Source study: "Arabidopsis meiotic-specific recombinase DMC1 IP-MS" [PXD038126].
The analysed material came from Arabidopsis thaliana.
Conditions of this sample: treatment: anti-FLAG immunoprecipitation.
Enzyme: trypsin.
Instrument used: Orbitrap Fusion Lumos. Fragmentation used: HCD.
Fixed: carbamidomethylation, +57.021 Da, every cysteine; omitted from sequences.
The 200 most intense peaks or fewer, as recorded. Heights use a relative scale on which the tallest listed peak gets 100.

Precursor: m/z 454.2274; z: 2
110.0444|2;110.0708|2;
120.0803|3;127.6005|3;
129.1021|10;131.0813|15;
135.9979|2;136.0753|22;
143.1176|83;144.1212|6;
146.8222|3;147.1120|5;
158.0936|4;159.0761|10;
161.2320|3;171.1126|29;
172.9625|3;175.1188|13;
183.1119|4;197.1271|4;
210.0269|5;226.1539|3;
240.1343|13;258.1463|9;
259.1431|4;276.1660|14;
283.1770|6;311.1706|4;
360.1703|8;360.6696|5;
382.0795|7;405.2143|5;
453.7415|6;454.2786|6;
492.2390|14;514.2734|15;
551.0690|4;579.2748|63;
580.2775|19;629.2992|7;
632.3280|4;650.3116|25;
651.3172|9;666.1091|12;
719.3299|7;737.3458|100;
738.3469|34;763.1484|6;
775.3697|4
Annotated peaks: internal SA-28 131.0813; a2 143.1176; a2 isotope 144.1212; y1-17 158.0936; internal SA 159.0761; b2 171.1126; y1 175.1188; b3-18 240.1343; b3 258.1463; y2-17 259.1431; y2 276.1660; b4-18 311.1706; y7-18^2+ 360.1703; y7-18^2+ isotope 360.6696; y3 405.2143; y4 492.2390; y5 579.2748; y5 isotope 580.2775; y6 650.3116; y6 isotope 651.3172; y7-18 719.3299; y7 737.3458; y7 isotope 738.3469
Candidates:
1) GLSASSETR (almost certain, 99%)
Mods: none; Elemental formula: C35H62N12O16; Error: -0.5 ppm; Matched intensity: 77%; Backbone bonds with an ion: 7 of 8; Observed mass: 906.440 Da; Order not shown by the fragments: G1-L2